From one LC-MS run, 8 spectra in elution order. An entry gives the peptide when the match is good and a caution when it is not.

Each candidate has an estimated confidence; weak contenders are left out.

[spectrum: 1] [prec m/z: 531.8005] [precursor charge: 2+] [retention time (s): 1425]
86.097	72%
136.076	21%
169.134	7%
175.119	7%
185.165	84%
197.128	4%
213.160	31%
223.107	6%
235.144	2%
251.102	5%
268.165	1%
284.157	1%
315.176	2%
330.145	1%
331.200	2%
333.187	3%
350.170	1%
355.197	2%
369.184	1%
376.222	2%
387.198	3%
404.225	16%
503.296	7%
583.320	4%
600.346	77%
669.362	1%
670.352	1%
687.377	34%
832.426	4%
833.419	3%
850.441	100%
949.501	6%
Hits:
* IVYSPVAGTR 99%
Cleavages seen: 8 of 9
What each peak is:
850.44: y8
185.17: a2
600.35: y6
86.10: imm L/I
687.38: y7
213.16: b2
136.08: imm Y
404.23: y4
175.12: y1
503.30: y5
169.13: int PV-CO
949.50: y9
223.11: int YS-CO
251.10: int YS
197.13: int PV
832.43: y8-H2O
583.32: y6-NH3
387.20: y4-NH3
333.19: y3
833.42: y8-NH3
355.20: int SPVA
376.22: b3
315.18: y3-H2O
669.36: y7-H2O
268.17: int PVA
670.35: y7-NH3
350.17: int VYS

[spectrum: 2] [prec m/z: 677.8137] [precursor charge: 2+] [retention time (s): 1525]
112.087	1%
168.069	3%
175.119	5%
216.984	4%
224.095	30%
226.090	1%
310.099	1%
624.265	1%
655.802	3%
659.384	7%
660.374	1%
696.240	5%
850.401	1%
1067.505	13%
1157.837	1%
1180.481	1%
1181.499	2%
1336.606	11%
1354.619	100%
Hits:
* ATDAEADVASLNR with a sodium ion in place of a proton (+21.982 Da) (unlocalised) 40%
What each peak is:
1354.62: precursor
1067.51: y10
659.38: y6
175.12: y1
696.24: b7
112.09: imm R-NH3

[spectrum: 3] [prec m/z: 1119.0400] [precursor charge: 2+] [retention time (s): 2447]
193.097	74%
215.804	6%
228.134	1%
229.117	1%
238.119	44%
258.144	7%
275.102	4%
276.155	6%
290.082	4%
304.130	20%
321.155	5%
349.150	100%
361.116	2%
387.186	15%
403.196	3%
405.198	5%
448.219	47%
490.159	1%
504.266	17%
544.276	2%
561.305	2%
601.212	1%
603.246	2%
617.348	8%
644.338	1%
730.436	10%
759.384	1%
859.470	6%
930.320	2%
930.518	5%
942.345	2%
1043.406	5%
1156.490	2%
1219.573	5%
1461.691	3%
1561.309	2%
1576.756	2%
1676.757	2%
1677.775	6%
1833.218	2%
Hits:
* [+57.0215]-YQVITNGGQC[+57.0215]EAELIVEEK 75%
What each peak is:
349.15: b2
193.10: a1
448.22: b3
504.27: y4
387.19: y3-H2O
730.44: y6
617.35: y5
258.14: y2-H2O
276.16: y2
859.47: y7
1219.57: y10
405.20: y3
321.16: a2
930.52: y8
290.08: int C[+57.0215]E
1461.69: y13
561.31: b4
1676.76: y15
361.12: int C[+57.0215]EA
544.28: b4-NH3
228.13: int QV
644.34: b5-H2O
229.12: int VE
490.16: int C[+57.0215]EAE

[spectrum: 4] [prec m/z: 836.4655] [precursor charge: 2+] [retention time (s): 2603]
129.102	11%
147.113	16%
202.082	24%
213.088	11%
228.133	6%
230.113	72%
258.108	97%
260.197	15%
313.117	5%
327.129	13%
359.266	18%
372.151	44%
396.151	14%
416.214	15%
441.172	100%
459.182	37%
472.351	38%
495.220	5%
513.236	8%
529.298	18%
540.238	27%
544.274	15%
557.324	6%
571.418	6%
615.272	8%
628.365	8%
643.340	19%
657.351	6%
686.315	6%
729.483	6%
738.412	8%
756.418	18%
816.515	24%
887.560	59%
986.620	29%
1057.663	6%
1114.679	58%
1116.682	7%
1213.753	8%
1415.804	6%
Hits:
* [+57.0215]-AENSVGAVASSAVLVIK 75%
What each peak is:
441.17: b4-H2O
258.11: b2
230.11: a2
887.56: y9
1114.68: y12
372.15: b3
472.35: y4
459.18: b4
986.62: y10
540.24: b5-H2O
202.08: int NS
816.52: y8
359.27: y3
147.11: y1
260.20: y2
129.10: y1-H2O
1213.75: y13
615.27: b6
686.32: b7
1057.66: y11
729.48: y7
571.42: y5
228.13: int VGA

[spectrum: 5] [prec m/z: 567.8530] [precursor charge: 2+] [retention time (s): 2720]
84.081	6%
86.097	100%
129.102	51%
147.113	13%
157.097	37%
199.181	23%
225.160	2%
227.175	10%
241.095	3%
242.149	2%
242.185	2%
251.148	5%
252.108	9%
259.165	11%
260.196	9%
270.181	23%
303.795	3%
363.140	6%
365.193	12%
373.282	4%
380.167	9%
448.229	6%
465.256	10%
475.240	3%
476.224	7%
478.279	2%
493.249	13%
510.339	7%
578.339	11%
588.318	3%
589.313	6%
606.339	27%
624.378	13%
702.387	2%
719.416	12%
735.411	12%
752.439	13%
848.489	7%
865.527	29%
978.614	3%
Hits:
* [+43.0058]-LILQNHILK 90%
Cleavages seen: 8 of 8
What each peak is:
86.10: imm L/I
129.10: a1
157.10: b1
865.53: y7
199.18: int IL-CO
270.18: b2
147.11: y1
493.25: int LQNH
624.38: y5
752.44: y6
735.41: y6-NH3
365.19: int NHI
227.18: int IL
252.11: int NH
380.17: int QNH
260.20: y2
848.49: y7-NH3
510.34: y4
84.08: imm K-NH3
251.15: int HI
373.28: y3
978.61: y8
478.28: int NHIL
242.19: a2
242.15: int LQ

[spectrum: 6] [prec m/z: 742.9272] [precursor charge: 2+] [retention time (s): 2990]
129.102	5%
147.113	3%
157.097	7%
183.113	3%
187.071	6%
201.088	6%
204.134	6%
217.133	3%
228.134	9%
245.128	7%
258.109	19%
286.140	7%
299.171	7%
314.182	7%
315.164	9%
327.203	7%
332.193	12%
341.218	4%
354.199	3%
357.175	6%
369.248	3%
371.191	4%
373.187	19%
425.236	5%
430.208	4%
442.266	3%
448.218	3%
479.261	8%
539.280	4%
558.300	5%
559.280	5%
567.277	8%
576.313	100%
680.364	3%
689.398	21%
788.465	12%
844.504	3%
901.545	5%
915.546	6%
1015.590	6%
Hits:
* VGEALNLVIPFQGK 99%
Cleavages seen: 12 of 13
What each peak is:
576.31: y5
689.40: y6
373.19: int PFQ
258.11: int GEA
332.19: y3
788.47: y7
228.13: int LN
315.16: y3-NH3
567.28: b6-NH3
479.26: y4
314.18: y3-H2O
327.20: int NLV
286.14: b3
157.10: b2
245.13: int PF
299.17: int ALN
357.18: b4
204.13: y2
1015.59: y9
187.07: int GE
201.09: int EA
129.10: a2
901.55: y8
341.22: int LNL
430.21: int PFQG
371.19: int GEAL
217.13: int PF-CO
680.36: b7-NH3
147.11: y1

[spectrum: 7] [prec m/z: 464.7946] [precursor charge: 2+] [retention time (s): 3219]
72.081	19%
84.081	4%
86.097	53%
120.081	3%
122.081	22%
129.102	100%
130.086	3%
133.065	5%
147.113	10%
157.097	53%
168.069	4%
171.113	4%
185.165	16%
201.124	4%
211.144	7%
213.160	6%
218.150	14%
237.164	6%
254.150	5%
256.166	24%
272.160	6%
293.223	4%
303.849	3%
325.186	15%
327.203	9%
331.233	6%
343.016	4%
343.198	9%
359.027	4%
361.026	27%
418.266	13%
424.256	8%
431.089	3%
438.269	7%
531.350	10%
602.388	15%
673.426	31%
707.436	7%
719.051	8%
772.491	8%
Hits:
* [+43.0058]-IVAALSIAK 90%
Cleavages seen: 8 of 8
What each peak is:
129.10: a1
157.10: b1
86.10: imm L/I
673.43: y7
256.17: b2
72.08: imm V
602.39: y6
218.15: y2
418.27: y4
531.35: y5
147.11: y1
327.20: b3
343.20: int AALS
772.49: y8
272.16: int ALS
331.23: y3
254.15: int ALS-H2O
84.08: imm K-NH3
171.11: int VA
201.12: y2-NH3
130.09: y1-NH3

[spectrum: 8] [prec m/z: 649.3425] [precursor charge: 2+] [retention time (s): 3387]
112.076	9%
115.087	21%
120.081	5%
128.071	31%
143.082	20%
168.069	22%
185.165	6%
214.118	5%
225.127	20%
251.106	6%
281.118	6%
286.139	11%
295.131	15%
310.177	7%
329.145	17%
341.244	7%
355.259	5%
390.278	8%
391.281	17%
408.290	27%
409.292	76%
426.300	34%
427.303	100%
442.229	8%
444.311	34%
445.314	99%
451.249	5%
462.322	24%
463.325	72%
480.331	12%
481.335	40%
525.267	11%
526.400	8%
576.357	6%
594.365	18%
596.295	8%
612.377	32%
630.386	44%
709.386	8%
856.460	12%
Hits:
* [+43.0058]-VADIFLASQYK 40%
What each peak is:
115.09: a1
143.08: b1
329.15: b3
856.46: y7
525.27: y4
596.30: y5
709.39: y6
442.23: b4
310.18: y2
214.12: b2
120.08: imm F

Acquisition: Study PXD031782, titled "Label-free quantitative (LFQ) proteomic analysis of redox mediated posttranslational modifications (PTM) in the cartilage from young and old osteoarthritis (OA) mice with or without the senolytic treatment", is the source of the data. The sample under study is from Mus musculus. The sample: strain: C57BL/6; material: knee joint cartilage; health: osteoarthritis (anterior cruciate ligament transection). The peptides result from digestion with trypsin. MS instrument: Q Exactive HF.